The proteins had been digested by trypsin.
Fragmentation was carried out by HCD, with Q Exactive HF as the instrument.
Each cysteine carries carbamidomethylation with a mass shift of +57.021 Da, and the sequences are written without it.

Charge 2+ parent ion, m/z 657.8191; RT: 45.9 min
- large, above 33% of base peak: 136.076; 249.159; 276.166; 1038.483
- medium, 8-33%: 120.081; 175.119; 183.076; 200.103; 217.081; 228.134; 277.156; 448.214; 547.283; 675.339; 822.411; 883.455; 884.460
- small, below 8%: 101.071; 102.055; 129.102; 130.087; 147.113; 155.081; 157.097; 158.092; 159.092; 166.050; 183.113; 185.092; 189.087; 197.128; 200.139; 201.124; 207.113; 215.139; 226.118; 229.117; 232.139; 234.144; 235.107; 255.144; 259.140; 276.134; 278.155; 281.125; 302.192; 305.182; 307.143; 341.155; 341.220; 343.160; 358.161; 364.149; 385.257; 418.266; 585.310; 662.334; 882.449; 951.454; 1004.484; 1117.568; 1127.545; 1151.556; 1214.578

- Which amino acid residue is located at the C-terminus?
  That is arginine (R).

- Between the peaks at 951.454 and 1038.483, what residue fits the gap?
  For a gap of 87.029, the match is serine (S), with residue mass 87.032.

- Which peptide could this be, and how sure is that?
  YLSEFQVGDTR
Probability: 0.99
Other possibilities: none

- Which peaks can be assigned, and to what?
  101.071	Q immonium
102.055	E immonium
120.081	F immonium
129.102	VG-CO internal
136.076	Y immonium
157.097	VG internal
158.092	y(1)-NH3
175.119	y(1)
183.113	LS-H2O internal
189.087	SE-CO internal
200.139	QV-CO internal
201.124	LS internal
217.081	SE internal
228.134	QV internal
249.159	a(2)
259.140	b(2)-H2O
276.134	FQ internal
276.166	y(2)
277.156	b(2)
364.149	SEF internal
448.214	y(4)
547.283	y(5)
675.339	y(6)
822.411	y(7)
951.454	y(8)
1038.483	y(9)
1151.556	y(10)

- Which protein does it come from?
  14-3-3 domain-containing protein (PTTT1_LOCUS22223, A0A8J9X2B9), residues 126 to 136.

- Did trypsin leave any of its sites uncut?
  None were missed.

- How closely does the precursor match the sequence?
  The error is -1.2 ppm relative to the theoretical m/z of 657.8199.